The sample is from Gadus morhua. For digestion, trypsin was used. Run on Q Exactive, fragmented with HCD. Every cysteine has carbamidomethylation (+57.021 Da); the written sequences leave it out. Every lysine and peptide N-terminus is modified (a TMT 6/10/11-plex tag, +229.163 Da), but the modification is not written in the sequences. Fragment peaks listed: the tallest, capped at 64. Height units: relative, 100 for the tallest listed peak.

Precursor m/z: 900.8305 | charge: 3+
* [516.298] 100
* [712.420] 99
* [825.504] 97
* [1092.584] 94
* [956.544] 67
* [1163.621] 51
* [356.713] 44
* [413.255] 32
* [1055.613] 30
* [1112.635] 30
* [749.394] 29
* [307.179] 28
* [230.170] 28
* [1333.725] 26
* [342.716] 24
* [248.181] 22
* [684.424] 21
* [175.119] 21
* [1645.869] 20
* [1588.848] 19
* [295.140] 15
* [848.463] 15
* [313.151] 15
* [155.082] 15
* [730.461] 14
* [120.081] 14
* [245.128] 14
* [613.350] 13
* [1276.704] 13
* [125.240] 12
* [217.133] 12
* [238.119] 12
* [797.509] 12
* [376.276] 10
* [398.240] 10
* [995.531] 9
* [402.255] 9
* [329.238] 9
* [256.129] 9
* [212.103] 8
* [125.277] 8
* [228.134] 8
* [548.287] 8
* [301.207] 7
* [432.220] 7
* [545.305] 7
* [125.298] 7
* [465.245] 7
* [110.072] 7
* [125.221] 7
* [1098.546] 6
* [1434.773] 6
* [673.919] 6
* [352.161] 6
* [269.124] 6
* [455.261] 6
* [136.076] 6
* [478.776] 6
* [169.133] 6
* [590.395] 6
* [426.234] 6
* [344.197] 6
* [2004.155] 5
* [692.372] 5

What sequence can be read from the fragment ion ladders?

Since the precursor at m/z 900.8305 has charge 3+, its neutral mass is 2699.470 Da.

For the y series, read from the C-terminus and start from water plus a proton (19.018):
y1 175.119: +156.101 = R
y3 432.220: +257.101 = a gap that fits A + W, or C(+57.02) + P, or E + Q (order open)
y4 545.305: +113.085 = L/I
y5 692.372: +147.067 = F
y6 749.394: +57.022 = G
y7 848.463: +99.069 = V
y8 995.531: +147.068 = F
y9 1092.584: +97.053 = P
y10 1163.621: +71.037 = A
y11 1276.704: +113.083 = L/I
y12 1333.725: +57.021 = G
y13 1434.773: +101.048 = T
y15 1588.848: +154.075 = a gap that fits G + P (order open)
y16 1645.869: +57.021 = G
From the last y ion up to MH+: 1054.61 = a stretch of undetermined residues

b series from the N-terminal end, starting value H+ (1.007):
b1 301.207: +300.200 = A with the terminal +229.16
b2 402.255: +101.048 = T
b3 516.298: +114.043 = N
b4 613.350: +97.052 = P
b5 712.420: +99.070 = V
b6 825.504: +113.084 = L/I
b7 956.544: +131.040 = M
b8 1055.613: +99.069 = V
b9 1112.635: +57.022 = G

These steps get as far as ATNPVLMVG<154.075>TGLAPFVGFL<257.101>R, leaving the gaps open. L = Leu or Ile.

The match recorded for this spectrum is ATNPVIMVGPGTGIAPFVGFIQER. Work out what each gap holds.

Gap 154.075 -> PG (154.074)
Gap 257.101 -> QE (257.101)
Peptide mass: 2699.467 Da (calculated).

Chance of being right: 99%
Assignments:
m/z 175.12: y1
m/z 432.22: y3
m/z 545.31: y4
m/z 692.37: y5
m/z 749.39: y6
m/z 848.46: y7
m/z 995.53: y8
m/z 1092.58: y9
m/z 1163.62: y10
m/z 1276.70: y11
m/z 1333.73: y12
m/z 1434.77: y13
m/z 1588.85: y15
m/z 1645.87: y16
m/z 301.21: b1
m/z 402.26: b2
m/z 516.30: b3
m/z 613.35: b4
m/z 712.42: b5
m/z 825.50: b6
m/z 956.54: b7
m/z 1055.61: b8
m/z 1112.64: b9
m/z 684.42: a5
m/z 797.51: a6
m/z 155.08: internal-GP
m/z 212.10: internal-NP
m/z 217.13: internal-PF-28
m/z 238.12: internal-PGT-18
m/z 245.13: internal-PF
m/z 256.13: internal-PGT
m/z 295.14: internal-TNP-18
m/z 313.15: internal-TNP
m/z 344.20: internal-PFV
m/z 426.23: internal-PGTGI
m/z 548.29: internal-PFVGF
m/z 120.08: imm(F)
m/z 230.17: intact tag